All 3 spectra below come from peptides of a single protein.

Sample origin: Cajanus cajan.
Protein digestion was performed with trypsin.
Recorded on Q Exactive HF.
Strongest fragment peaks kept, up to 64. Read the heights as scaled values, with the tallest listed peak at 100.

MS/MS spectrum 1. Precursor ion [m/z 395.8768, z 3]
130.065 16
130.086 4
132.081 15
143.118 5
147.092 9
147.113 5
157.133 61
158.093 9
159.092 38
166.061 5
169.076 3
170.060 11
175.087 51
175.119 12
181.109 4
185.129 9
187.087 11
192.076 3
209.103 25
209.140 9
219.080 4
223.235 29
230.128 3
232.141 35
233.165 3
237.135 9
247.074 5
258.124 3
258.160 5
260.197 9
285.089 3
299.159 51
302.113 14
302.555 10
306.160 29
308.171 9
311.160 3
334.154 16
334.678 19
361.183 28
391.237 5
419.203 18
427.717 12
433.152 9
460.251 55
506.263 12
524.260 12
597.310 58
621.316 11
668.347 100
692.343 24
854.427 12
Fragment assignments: 175.12 -> y1 +R, 232.14 -> y2 +G, 361.18 -> y3 +E, 460.25 -> y4 +V, 597.31 -> y5 +H, 299.16 -> y5++, 668.35 -> y6 +A, 334.68 -> y6++, 854.43 -> y7 +W, 427.72 -> y7++, 185.13 -> b2 +AL, 158.09 -> y1-NH3, 419.20 -> y7-NH3++, 157.13 -> a2, 181.11 -> int AH-CO, 209.10 -> int AH, 209.14 -> int HV-CO, 230.13 -> int WA-CO, 237.14 -> int HV, 258.12 -> int WA, 306.16 -> int FW-CO, 308.17 -> int AHV, 334.15 -> int FW, 159.09 -> immonium W
Matches:
1. ALFWAHVEGR - high

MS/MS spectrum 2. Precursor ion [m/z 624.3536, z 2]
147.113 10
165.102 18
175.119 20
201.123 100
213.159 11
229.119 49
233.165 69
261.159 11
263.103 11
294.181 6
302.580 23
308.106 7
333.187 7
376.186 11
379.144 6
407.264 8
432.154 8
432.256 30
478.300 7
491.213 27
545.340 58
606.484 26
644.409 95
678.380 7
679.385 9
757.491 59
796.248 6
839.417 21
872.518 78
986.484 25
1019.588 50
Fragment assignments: 175.12 -> y1 +R, 333.19 -> y3 +SA, 432.26 -> y4 +V, 545.34 -> y5 +I, 644.41 -> y6 +V, 757.49 -> y7 +I, 872.52 -> y8 +D, 1019.59 -> y9 +F, 229.12 -> b2 +DL, 376.19 -> b3 +F, 491.21 -> b4 +D, 201.12 -> a2, 213.16 -> int IV, 233.17 -> int LF-CO, 261.16 -> int LF, 263.10 -> int FD
Matches:
1. DLFDIVIVSAR - high

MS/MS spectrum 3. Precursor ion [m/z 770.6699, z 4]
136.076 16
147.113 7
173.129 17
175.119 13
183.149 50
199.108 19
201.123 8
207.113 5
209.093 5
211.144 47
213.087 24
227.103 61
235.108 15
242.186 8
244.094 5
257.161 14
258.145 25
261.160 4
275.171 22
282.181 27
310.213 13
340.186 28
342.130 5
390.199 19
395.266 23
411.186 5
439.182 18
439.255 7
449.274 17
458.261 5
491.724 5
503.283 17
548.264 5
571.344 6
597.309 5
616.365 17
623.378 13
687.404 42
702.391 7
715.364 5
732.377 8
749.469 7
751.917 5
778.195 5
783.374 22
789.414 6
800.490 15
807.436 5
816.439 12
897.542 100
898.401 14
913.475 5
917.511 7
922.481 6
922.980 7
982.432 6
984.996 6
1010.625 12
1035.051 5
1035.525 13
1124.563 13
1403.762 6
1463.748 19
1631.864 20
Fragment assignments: 147.11 -> y1 +K, 275.17 -> y2 +Q, 390.20 -> y3 +D, 503.28 -> y4 +L, 616.37 -> y5 +L, 687.40 -> y6 +A, 800.49 -> y7 +L, 897.54 -> y8 +P, 449.27 -> y8++, 1010.63 -> y9 +L, 242.19 -> b2 +LK, 458.26 -> b4 +SE, 571.34 -> b5 +I, 702.39 -> b6 +M, 789.41 -> b7 +S, 917.51 -> b8 +K, 1403.76 -> b12, 751.92 -> b13++ +V, 1631.86 -> b14 +E, 816.44 -> b14++, 922.48 -> b16++ +PD, 1035.53 -> b18++ +PE, 257.16 -> y2-H2O, 258.15 -> y2-NH3, 807.44 -> b14-H2O++, 913.48 -> b16-H2O++, 183.15 -> int LP-CO, 199.11 -> int PE-CO, 209.09 -> int PE-H2O, 211.14 -> int LP, 213.09 -> int PD, 227.10 -> int PE, 244.09 -> int DQ, 261.16 -> int LF, 282.18 -> int PLA, 340.19 -> int PEL, 342.13 -> int EPD, 395.27 -> int LPLA, 439.18 -> int EPDP, 623.38 -> int PLALLD, 715.36 -> int PELFVE, 922.98 -> b16++ isotope
Matches:
1. LKSEIMSKPELFVEPDPELPLALLDQK - high

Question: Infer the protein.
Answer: Cytosolic purine 5'-nucleotidase (KK1_004024, A0A151SSF2).

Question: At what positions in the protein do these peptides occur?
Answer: ALFWAHVEGR (302-311), LKSEIMSKPELFVEPDPELPLALLDQK (312-338), DLFDIVIVSAR (375-385).

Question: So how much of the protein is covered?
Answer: 8% (48 of 626 residues).